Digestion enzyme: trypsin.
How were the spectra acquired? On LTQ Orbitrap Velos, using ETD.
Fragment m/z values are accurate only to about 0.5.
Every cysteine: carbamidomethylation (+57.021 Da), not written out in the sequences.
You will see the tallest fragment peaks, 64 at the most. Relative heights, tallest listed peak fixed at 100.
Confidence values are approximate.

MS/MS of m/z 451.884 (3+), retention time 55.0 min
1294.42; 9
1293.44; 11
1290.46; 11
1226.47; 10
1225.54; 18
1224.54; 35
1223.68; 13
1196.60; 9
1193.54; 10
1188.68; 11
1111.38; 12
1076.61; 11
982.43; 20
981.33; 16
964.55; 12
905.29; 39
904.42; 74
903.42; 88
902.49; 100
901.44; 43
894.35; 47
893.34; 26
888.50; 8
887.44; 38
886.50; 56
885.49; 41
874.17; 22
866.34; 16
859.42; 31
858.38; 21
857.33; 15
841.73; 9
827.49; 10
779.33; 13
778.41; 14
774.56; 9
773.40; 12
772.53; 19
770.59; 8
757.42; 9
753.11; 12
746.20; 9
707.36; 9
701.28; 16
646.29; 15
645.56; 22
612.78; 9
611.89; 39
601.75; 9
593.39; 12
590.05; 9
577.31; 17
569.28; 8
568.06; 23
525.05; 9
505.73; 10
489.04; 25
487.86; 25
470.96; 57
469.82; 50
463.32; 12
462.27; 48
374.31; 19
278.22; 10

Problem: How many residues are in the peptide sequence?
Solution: The peptide is 12 residues long.

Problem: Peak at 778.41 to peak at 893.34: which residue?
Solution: The gap equals 114.93 and corresponds to aspartate (D), which has a residue mass of 115.03.

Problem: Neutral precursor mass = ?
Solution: Subtract 1.00728 from the m/z and multiply the result by 3: 1352.630 Da.

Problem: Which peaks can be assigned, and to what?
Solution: 278.22 z2, 462.27 z4, 577.31 z5, 866.34 z8, 981.33 z9, 611.89 z11^2, 374.31 c3, 707.36 c6, 778.41 c7, 893.34 c8, 964.55 c9, 1224.54 c11

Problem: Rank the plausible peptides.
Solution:
  DKLDAM[Oxidation]ADALM[Oxidation]K - firm

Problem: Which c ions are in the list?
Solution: c3, c6, c7, c8, c9 and c11.

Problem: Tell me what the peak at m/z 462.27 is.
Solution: Ion z4 is the peak at m/z 462.27: the last 4 residues (ALMK), charge 1+.

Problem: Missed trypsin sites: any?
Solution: 1 found, after K2.

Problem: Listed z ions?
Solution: z2, z4, z5, z8, z9 and z11.